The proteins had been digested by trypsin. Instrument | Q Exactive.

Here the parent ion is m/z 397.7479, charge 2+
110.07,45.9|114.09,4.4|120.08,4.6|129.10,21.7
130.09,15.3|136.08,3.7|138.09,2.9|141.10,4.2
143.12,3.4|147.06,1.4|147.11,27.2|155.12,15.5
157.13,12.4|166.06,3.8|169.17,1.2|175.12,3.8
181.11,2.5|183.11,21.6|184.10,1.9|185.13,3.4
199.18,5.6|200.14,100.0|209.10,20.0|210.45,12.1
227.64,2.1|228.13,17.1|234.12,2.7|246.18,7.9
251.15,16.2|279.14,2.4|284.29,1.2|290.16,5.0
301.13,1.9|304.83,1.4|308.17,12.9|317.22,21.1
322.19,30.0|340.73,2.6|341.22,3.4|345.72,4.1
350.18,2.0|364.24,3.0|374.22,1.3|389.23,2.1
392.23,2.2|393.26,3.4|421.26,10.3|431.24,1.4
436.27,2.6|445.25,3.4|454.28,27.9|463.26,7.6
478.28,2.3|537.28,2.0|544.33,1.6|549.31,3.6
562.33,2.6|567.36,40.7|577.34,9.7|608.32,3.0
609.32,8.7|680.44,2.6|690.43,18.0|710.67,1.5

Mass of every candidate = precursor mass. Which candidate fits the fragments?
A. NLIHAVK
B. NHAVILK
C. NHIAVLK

Answer: A, NLIHAVK.

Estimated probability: 99%
Assignments: 110.07: H immonium; 129.10: y1-H2O; 130.09: y1-NH3; 147.11: y1; 181.11: int HA-CO; 200.14: a2; 209.10: int HA; 227.64: y4(2+); 228.13: b2; 246.18: y2; 251.15: int IH; 308.17: int HAV; 317.22: y3; 322.19: int IHA; 340.73: y6(2+); 341.22: b3; 364.24: int LIH; 389.23: precursor-NH3(2+); 421.26: int IHAV; 436.27: y4-H2O; 454.28: y4; 478.28: b4; 549.31: b5; 567.36: y5; 680.44: y6